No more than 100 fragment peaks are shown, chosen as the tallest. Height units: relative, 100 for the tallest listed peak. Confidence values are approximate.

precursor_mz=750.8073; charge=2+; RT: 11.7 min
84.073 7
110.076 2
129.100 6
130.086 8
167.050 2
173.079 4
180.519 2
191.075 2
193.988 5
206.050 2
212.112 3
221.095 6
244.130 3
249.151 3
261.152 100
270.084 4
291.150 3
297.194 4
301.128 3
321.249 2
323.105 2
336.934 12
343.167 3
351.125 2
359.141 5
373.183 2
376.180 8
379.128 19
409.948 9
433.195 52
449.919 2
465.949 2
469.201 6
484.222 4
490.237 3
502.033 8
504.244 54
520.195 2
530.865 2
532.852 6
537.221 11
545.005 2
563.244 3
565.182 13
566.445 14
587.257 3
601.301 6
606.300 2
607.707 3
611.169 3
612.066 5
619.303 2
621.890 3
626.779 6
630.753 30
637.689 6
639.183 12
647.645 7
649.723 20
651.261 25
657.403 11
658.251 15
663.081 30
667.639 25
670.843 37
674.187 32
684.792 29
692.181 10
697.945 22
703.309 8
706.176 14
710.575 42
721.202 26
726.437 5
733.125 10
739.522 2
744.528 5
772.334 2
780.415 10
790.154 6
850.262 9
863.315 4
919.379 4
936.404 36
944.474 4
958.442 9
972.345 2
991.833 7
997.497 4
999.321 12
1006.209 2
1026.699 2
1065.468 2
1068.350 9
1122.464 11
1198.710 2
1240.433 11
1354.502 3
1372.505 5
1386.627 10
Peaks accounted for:
ion	m/z
y(2)	261.15
y(5)	504.24
y(4)	433.20
y(8)	936.40
y(6)	651.26
b(3)	379.13
b(5)	565.18
y(10)	1122.46
b(11)	1240.43
y(1)-NH3	130.09
y(3)	376.18
y(1)-H2O	129.10
y(8)-NH3	919.38
internal GER	343.17
y(2)-NH3	244.13
b(12)	1354.50
y(9)	1065.47
a(3)	351.13
Best hit: VC[Trioxidation]QGEREM[Oxidation]AGDNK, probability 0.85
Modified residues: trioxidation on C2 and oxidation on M8
Monoisotopic mass: 1499.5981 Da
Mass error: +1.3 ppm
Intensity explained: 35%
Backbone bonds with an ion: 9 of 12
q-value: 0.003
Taxon: Homo sapiens
Measured neutral mass: 1499.600 Da

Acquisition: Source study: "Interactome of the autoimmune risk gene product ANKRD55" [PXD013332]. Sampled organism(s): Homo sapiens. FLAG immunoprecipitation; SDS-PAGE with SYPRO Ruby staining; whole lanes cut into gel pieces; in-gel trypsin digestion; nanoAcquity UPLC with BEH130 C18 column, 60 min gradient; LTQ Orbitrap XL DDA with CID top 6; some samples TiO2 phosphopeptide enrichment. Proteins were cut into peptides with trypsin. The peptide ions were fragmented by CID.